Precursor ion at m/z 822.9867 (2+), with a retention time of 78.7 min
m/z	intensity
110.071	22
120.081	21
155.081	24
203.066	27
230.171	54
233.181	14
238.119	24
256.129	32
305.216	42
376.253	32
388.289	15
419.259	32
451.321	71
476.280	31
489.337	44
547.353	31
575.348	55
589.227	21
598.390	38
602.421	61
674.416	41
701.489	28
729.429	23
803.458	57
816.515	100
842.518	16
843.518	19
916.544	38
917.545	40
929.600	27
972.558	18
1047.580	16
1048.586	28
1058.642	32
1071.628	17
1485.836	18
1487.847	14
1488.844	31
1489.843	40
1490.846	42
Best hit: (+304.21)-NGVVELMFK(+304.21) (99%)
Mods: a TMTpro tag on the N-terminus and a TMTpro tag on K9 | Elemental formula: C63[13C]14H127N13[15N]4O19S | Monoisotopic mass: 1643.9566 Da | Precursor error: +1.4 ppm | Matched intensity: 41% | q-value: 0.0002 | Taxon: Homo sapiens
Explained peaks: 451.321 is y1; 803.458 is b5; 575.348 is b3; 305.216 is whole tag; 674.416 is b4; 917.545 is b6 isotope; 916.544 is b6; 598.390 is y2; 419.259 is b1; 476.280 is b2; 547.353 is a3; 729.429 is y3; 120.081 is imm F; 1047.580 is b7; 842.518 is y4

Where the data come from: Organism of origin: Homo sapiens. Recorded for this sample: material: cells. Proteins were subjected to digestion with trypsin. Fragmented by HCD.